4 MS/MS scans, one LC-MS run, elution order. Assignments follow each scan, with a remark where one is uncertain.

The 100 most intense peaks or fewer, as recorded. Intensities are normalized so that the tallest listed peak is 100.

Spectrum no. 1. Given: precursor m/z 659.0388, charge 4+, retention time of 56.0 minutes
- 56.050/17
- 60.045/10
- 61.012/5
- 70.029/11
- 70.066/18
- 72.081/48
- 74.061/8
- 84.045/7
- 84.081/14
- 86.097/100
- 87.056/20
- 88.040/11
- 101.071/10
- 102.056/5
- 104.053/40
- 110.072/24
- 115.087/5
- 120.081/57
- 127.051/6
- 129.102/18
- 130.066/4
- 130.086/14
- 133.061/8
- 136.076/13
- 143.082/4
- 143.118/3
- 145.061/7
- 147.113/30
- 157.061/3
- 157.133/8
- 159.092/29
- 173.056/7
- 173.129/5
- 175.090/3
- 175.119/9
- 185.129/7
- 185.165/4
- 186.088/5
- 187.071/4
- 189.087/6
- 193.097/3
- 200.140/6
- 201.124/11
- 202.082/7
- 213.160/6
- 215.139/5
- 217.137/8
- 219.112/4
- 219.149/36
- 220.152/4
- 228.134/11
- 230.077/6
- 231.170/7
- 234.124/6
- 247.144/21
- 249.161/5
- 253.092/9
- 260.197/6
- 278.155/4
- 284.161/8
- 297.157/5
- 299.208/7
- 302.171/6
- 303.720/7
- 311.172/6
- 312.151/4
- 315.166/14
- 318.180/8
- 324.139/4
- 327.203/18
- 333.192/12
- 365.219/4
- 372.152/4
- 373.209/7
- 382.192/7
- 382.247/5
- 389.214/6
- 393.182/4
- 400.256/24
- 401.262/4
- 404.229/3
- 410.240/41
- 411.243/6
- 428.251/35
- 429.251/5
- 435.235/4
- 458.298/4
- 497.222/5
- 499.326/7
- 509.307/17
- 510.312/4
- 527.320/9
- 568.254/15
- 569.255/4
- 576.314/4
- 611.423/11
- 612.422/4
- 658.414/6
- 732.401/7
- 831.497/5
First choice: MLHDAMDGN[Deamidated]GSNFADWHGVATAWK picked at isotope +1 (moderate, 65%); alternatively MLHDAMDGNGSN[Deamidated]FADWHGVATAWK picked at isotope +1 (very low, 10%)
Precursor neutral mass: 2632.126 Da (M+1 peak)
Peak annotations (top candidate): 86.10 Imm-L/I, 120.08 Imm-F, 72.08 Imm-V, 104.05 Imm-M, 147.11 y(1), 159.09 Imm-W, 110.07 Imm-H, 87.06 Imm-N, 129.10 y(1)-H2O, 568.25 b(5), 130.09 y(1)-NH3, 84.08 Imm-K-NH3, 333.19 y(2), 228.13 int. GVA, 88.04 Imm-D, 60.05 Imm-S, 217.14 a(2), 74.06 y(1)^2, 382.19 b(3), 732.40 y(7), 230.08 int. GN[Deamidated]G, 497.22 b(4), 569.26 b(5) 13C, 576.31 y(5), 435.24 y(8)^2, 404.23 y(3)

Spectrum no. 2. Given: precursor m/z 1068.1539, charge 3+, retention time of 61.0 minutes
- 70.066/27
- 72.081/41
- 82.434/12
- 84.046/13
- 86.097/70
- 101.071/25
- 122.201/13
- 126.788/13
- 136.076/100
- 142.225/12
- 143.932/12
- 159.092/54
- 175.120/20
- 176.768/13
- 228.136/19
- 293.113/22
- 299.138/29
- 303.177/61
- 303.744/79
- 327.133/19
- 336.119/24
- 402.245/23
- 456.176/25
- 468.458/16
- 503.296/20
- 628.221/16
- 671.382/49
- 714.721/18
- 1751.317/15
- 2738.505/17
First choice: GDYYEITAVDDDMNTWQVQATNPATVGAR picked at isotope +1 (high, 85%)
Precursor neutral mass: 3201.440 Da (M+1 peak); Order not fixed by the main ion series: G1-Y3, Y4-E5, I6-N22, P23-A24, G27-A28
Peak annotations: 136.08 Imm-Y, 86.10 Imm-L/I, 303.18 y(3), 159.09 Imm-W, 671.38 y(7), 72.08 Imm-V, 299.14 int. YY-CO, 70.07 Imm-P, 456.18 int. YYE, 101.07 Imm-Q, 336.12 b(3), 402.25 y(4), 293.11 int. YE, 503.30 y(5), 175.12 y(1), 327.13 int. YY, 228.14 int. QV, 628.22 b(5), 84.05 Imm-E-H2O

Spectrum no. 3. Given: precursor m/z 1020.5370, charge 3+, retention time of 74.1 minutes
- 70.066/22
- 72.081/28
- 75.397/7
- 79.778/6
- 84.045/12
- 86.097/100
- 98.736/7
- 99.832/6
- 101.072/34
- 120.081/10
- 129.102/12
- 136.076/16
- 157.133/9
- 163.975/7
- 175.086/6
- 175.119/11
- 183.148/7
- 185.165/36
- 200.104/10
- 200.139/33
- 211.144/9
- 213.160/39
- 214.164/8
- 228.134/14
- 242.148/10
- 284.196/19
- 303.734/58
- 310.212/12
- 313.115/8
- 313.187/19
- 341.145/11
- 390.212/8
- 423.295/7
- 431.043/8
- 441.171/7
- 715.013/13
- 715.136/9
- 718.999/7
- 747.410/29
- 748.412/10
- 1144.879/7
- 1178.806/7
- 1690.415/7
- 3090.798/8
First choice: VIAYKDEFAQALQAADTVYLTPIFGSAR picked at isotope +1 (low, 60%)
Precursor neutral mass: 3058.589 Da (M+1 peak)
Peak annotations: 86.10 Imm-L/I, 213.16 b(2), 185.17 a(2), 101.07 Imm-Q, 747.41 y(7), 72.08 Imm-V, 70.07 Imm-P, 313.19 int. QAL, 284.20 b(3), 136.08 Imm-Y, 84.05 Imm-E-H2O, 175.12 y(1), 120.08 Imm-F, 242.15 int. LQ, 748.41 y(7) 13C, 200.10 int. AQ, 211.14 int. PI, 214.16 b(2) 13C, 390.21 y(4), 183.15 int. PI-CO

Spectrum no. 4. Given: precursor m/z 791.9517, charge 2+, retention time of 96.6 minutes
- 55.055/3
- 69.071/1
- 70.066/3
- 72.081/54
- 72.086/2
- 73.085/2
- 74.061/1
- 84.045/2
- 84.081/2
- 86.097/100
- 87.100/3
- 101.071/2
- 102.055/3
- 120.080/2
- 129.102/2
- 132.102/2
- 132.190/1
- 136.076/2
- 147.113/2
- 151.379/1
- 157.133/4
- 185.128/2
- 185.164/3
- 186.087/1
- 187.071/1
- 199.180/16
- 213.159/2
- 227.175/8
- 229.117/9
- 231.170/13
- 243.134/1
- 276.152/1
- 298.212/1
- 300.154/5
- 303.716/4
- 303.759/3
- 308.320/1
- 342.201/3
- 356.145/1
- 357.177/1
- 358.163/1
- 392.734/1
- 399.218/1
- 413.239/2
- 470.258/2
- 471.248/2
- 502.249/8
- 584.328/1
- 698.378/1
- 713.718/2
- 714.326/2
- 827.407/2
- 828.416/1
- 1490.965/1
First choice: IIAGDLDEIIDALVL (high, 90%)
Precursor neutral mass: 1581.889 Da; Order not fixed by the main ion series: G4-D5, L6-E8, I9-L13
Peak annotations: 86.10 Imm-L/I, 72.08 Imm-V, 199.18 a(2), 231.17 y(2), 229.12 int. DL, 227.18 b(2), 300.15 int. IDA, 157.13 int. IA-CO, 87.10 Imm-L/I 13C, 102.06 Imm-E, 342.20 int. IID, 84.05 Imm-E-H2O, 470.26 b(5), 185.13 int. IA, 132.10 y(1), 213.16 y(2)-H2O, 413.24 int. IIDA, 471.25 int. LDEI, 827.41 b(8), 73.09 Imm-V 13C, 298.21 b(3), 187.07 int. DA, 828.42 b(8) 13C, 357.18 int. IAGD, 358.16 int. LDE, 243.13 int. EI

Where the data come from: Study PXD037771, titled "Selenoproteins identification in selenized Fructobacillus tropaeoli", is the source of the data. In terms of species, the sample is from Fructobacillus tropaeoli. Experimental condition: strain: CRL 2034; material: cell-free extract; medium: MRSf; time: 24 h growth; extract: size-exclusion chromatography selenium peak fraction, trypsin digest. The proteins were cleaved with trypsin. Acquisition: HCD on Q Exactive HF.